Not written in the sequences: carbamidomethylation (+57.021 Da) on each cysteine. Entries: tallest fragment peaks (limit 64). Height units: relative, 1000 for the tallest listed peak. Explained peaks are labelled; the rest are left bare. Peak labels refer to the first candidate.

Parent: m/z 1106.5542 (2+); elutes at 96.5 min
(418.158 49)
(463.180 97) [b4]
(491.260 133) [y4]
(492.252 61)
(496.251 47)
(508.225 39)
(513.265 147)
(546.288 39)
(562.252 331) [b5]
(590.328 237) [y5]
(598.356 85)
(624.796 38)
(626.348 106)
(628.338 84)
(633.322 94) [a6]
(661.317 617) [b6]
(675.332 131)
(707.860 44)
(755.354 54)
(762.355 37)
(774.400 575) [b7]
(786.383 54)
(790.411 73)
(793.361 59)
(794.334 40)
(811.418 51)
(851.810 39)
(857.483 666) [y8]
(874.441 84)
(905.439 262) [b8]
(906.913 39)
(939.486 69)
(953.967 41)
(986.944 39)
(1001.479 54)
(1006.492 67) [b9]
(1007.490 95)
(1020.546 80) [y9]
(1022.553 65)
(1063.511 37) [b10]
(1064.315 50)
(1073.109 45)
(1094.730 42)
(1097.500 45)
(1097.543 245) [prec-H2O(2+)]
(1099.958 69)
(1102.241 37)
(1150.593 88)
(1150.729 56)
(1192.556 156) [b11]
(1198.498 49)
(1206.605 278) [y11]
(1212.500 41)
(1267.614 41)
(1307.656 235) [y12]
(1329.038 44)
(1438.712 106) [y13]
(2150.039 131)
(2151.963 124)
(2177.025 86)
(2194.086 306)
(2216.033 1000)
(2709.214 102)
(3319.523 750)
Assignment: DFAEVVLMTGEYPAVVTGWK 99%
Elemental formula: C103H154N22O30S
Mass error: +0.7 ppm
Backbone bonds with an ion: 11 of 19
Precursor neutral mass: 2211.094 Da
Residues the ladder does not order: D1-E4, P13-V15, T17-K20

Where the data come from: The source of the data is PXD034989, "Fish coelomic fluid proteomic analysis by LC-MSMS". The peptides result from digestion with trypsin. MS used: timsTOF Pro.